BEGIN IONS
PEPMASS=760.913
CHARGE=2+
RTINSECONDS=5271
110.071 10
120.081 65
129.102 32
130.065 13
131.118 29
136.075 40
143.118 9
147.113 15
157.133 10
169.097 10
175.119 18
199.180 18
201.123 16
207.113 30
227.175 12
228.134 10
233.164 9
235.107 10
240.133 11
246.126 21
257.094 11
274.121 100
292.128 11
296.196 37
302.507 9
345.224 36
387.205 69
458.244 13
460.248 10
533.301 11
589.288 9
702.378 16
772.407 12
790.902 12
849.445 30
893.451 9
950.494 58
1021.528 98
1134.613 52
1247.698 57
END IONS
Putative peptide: LC(cam)LIATFLEDGLR 99%
Modifications: carbamidomethylation on C2
Formula: C68H113N17O20S
Backbone bonds with an ion: 10 of 12
Protein match: Surfeit locus protein 4 homolog (A0A7M6W5M7)
Protein positions: 31-43
Explained peaks:
120.081: imm F
175.119: y_1+
199.180: int LI-CO
227.175: int LI
246.126: a_2+
274.121: b_2+
345.224: y_3+
387.205: b_3+
458.244: int C(cam)LIA
460.248: y_4+
589.288: y_5+
702.378: y_6+
849.445: y_7+
950.494: y_8+
1021.528: y_9+
1134.613: y_10+
1247.698: y_11+

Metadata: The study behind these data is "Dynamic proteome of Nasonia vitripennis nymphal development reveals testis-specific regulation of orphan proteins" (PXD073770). Sample origin: Nasonia vitripennis. Protease: trypsin. Instrument = Q Exactive HF.